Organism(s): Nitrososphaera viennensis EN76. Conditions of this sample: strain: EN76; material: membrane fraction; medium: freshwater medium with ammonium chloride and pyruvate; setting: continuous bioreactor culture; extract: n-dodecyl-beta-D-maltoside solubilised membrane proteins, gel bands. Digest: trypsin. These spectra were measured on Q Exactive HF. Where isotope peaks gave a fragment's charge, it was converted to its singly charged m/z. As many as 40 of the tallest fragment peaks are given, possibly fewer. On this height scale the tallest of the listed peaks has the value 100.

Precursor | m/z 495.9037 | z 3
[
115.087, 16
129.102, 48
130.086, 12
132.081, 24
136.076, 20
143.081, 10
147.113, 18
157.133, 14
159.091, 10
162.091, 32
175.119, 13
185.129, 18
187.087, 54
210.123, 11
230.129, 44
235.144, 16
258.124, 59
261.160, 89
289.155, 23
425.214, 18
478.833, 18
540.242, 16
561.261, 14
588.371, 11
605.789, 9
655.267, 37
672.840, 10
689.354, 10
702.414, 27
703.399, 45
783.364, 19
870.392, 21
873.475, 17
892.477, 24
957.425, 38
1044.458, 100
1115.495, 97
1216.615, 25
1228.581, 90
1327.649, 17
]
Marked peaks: {"175.119": "y1", "425.214": "y3", "540.242": "y4", "655.267": "y5", "783.364": "y6", "870.392": "y7", "957.425": "y8", "1044.458": "y9", "1115.495": "y10", "1228.581": "y11", "258.124": "b2", "605.789": "y11-H2O++", "230.129": "a2", "157.133": "int(LA-CO)", "185.129": "int(LA)", "136.076": "immonium Y", "159.091": "immonium W"}
Best candidate: AWLASSSKDDSYR
Probability: 99%
Backbone bonds with an ion: 10 of 12; From protein: A-type ATP synthase subunit E (atpE, A0A060HIZ5); Residues: 95-107